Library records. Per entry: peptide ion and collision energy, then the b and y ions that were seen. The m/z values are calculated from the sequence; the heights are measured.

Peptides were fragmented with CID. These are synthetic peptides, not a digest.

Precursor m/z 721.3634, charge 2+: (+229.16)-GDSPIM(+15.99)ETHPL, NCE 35
229.155 = 11 y2
366.214 = 6 y3
402.219 = 22 b2
467.261 = 7 y4
489.251 = 9 b3
520.758 = 2 y9^2
578.271 = 1 y10^2
586.303 = 2 b4
596.304 = 3 y5
607.290 = 100 b9^2
655.816 = 4 b10^2
699.387 = 24 b5
743.339 = 2 y6
846.423 = 6 b6
953.476 = 5 y8
975.465 = 19 b7
1040.508 = 11 y9
1076.513 = 31 b8
1213.572 = 18 b9

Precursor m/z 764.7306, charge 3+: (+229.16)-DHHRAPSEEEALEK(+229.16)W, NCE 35
345.197 = 29 b1
388.212 = 5 b4^2
482.256 = 10 b2
562.355 = 24 y2
580.294 = 24 b8^2
619.315 = 5 b3
644.815 = 19 b9^2
691.398 = 29 y3
709.337 = 38 b10^2
723.869 = 48 y10^2
744.855 = 33 b11^2
801.397 = 14 b12^2
804.482 = 19 y4
837.438 = 5 y12^2
865.918 = 24 b13^2
875.519 = 19 y5
905.968 = 10 y13^2
974.497 = 100 y14^2
1004.561 = 14 y6
1133.604 = 10 y7
1446.731 = 5 y10

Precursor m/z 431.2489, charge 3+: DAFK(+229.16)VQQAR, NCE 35
175.119 = 29 y1
187.071 = 16 b2
187.611 = 2 y3^2
246.156 = 9 y2
251.640 = 9 y4^2
301.174 = 17 y5^2
334.140 = 21 b3
346.202 = 94 b4^2
374.215 = 39 y3
395.737 = 100 b5^2
459.766 = 33 b6^2
479.803 = 73 y6^2
502.273 = 81 y4
523.795 = 12 b7^2
553.338 = 51 y7^2
559.314 = 27 b8^2
588.856 = 3 y8^2
601.342 = 43 y5
691.398 = 18 b4
790.466 = 3 b5

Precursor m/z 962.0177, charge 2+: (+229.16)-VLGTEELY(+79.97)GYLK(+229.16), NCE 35
329.239 = 15 b1
376.276 = 46 y1
442.323 = 13 b2
489.360 = 15 y2
499.344 = 3 b3
600.392 = 13 b4
652.423 = 8 y3
662.325 = 5 y8^2
709.445 = 26 y4
729.434 = 13 b5
797.902 = 15 y11^2
858.477 = 15 b6
952.474 = 100 y5
971.561 = 8 b7
1065.558 = 13 y6
1214.591 = 10 b8
1271.612 = 5 b9
1323.644 = 5 y8
1424.691 = 5 y9
1434.676 = 10 b10
1481.713 = 8 y10
1547.760 = 10 b11
1594.797 = 8 y11

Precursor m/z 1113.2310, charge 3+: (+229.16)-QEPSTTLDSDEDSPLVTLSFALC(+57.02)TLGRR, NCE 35
358.229 = 4 b1
473.766 = 2 y8^2
487.271 = 11 b2
501.326 = 2 y4
590.816 = 2 y10^2
647.358 = 1 y11^2
671.356 = 2 b4
697.882 = 6 y12^2
747.417 = 3 y13^2
772.404 = 3 b5
803.958 = 2 y14^2
852.485 = 6 y15^2
873.452 = 4 b6
875.488 = 2 y7
896.001 = 100 y16^2
946.525 = 3 y8
953.514 = 10 y17^2
986.536 = 7 b7
1018.036 = 39 y18^2
1075.549 = 7 y19^2
1093.594 = 4 y9
1101.562 = 14 b8
1119.065 = 12 y20^2
1176.579 = 3 y21^2
1180.625 = 2 y10
1188.595 = 4 b9
1233.121 = 3 y22^2
1283.645 = 5 y23^2
1293.710 = 2 y11
1303.621 = 16 b10
1334.168 = 2 y24^2
1377.684 = 9 y25^2
1394.757 = 2 y12
1426.211 = 44 y26^2
1432.664 = 4 b11
1490.732 = 6 y27^2
1493.826 = 1 y13
1547.691 = 32 b12
1582.287 = 6 b27^2
1606.910 = 1 y14
1634.723 = 5 b13
1703.963 = 1 y15
1790.995 = 2 y16

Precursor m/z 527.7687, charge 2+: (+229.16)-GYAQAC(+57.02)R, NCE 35
175.119 = 28 y1
267.626 = 2 y4^2
287.192 = 12 b1
303.145 = 2 y5^2
335.150 = 8 y2
384.677 = 4 y6^2
406.187 = 11 y3
450.255 = 83 b2
521.292 = 33 b3
534.245 = 4 y4
605.282 = 29 y5
649.351 = 100 b4
720.388 = 85 b5
768.346 = 15 y6
880.418 = 55 b6

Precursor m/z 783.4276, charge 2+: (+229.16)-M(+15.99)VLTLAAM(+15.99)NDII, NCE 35
377.206 = 13 b1
474.256 = 3 y4
476.274 = 11 b2
589.358 = 50 b3
621.291 = 13 y5
690.406 = 29 b4
692.328 = 39 y6
763.365 = 39 y7
803.490 = 76 b5
874.527 = 100 b6
876.450 = 16 y8
945.564 = 50 b7
977.497 = 24 y9
1090.581 = 5 y10
1092.599 = 21 b8
1321.669 = 13 b10

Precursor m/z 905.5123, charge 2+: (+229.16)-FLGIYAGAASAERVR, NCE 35
274.187 = 6 y2
377.239 = 44 b1
430.288 = 24 y3
458.752 = 3 y9^2
490.323 = 47 b2
547.344 = 71 b3
575.802 = 3 y11^2
630.368 = 9 y5
632.344 = 26 y12^2
660.428 = 100 b4
717.400 = 29 y6
768.922 = 18 b13^2
788.437 = 18 y7
818.456 = 56 b14^2
823.492 = 59 b5
859.474 = 15 y8
894.529 = 29 b6
916.496 = 15 y9
951.550 = 26 b7
987.533 = 21 y10
1022.587 = 26 b8
1093.624 = 35 b9
1150.596 = 35 y11
1180.656 = 15 b10
1251.693 = 9 b11
1263.680 = 6 y12
1320.702 = 32 y13
1380.736 = 50 b12
1433.786 = 12 y14
1536.837 = 3 b13
1635.906 = 38 b14

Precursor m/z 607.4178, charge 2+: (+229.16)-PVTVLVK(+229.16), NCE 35
327.223 = 2 b1
344.252 = 2 y4^2
376.276 = 79 y1
426.291 = 52 b2
444.310 = 2 y6^2
475.344 = 58 y2
527.339 = 67 b3
588.428 = 100 y3
626.407 = 53 b4
687.497 = 62 y4
739.492 = 58 b5
788.544 = 88 y5
838.560 = 48 b6
887.613 = 21 y6

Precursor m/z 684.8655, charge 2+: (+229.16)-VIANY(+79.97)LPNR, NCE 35
289.162 = 3 y2
329.239 = 72 b1
386.215 = 41 y3
428.689 = 3 y6^2
442.323 = 58 b2
499.299 = 15 y4
513.360 = 33 b3
627.403 = 33 b4
742.328 = 11 y5
856.371 = 34 y6
870.432 = 31 b5
927.408 = 85 y7
983.516 = 95 b6
1040.492 = 100 y8
1080.569 = 3 b7
1194.612 = 35 b8

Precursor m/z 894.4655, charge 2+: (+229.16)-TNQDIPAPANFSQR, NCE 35
331.218 = 4 b1
445.261 = 3 b2
537.278 = 1 y4
573.319 = 6 b3
651.321 = 3 y5
672.339 = 2 y12^2
688.346 = 100 b4
722.358 = 2 y6
801.430 = 42 b5
819.411 = 13 y7
898.483 = 2 b6
969.520 = 17 b7
987.501 = 46 y9
1100.585 = 52 y10
1137.610 = 4 b9
1215.612 = 3 y11
1343.670 = 2 y12
1398.721 = 1 b11
1457.713 = 3 y13
1613.812 = 1 b13

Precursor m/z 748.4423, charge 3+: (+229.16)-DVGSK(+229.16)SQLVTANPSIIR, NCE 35
288.203 = 3 y2
345.197 = 19 b1
401.287 = 1 y3
444.266 = 8 b2
473.292 = 16 b5^2
488.319 = 3 y4
501.287 = 3 b3
516.808 = 15 b6^2
580.837 = 69 b7^2
585.372 = 22 y5
588.319 = 4 b4
606.359 = 1 y11^2
637.379 = 91 b8^2
686.914 = 63 b9^2
699.415 = 16 y6
737.438 = 15 b10^2
770.452 = 19 y7
772.956 = 25 b11^2
828.504 = 5 y13^2
829.978 = 100 b12^2
871.500 = 63 y8
878.504 = 6 b13^2
900.531 = 38 y15^2
922.020 = 17 b14^2
945.577 = 1 b5
950.065 = 60 y16^2
970.568 = 43 y9
978.562 = 13 b15^2
1035.104 = 22 b16^2
1083.652 = 19 y10
1211.711 = 6 y11
1298.743 = 10 y12
1372.820 = 2 b9
1544.905 = 1 b11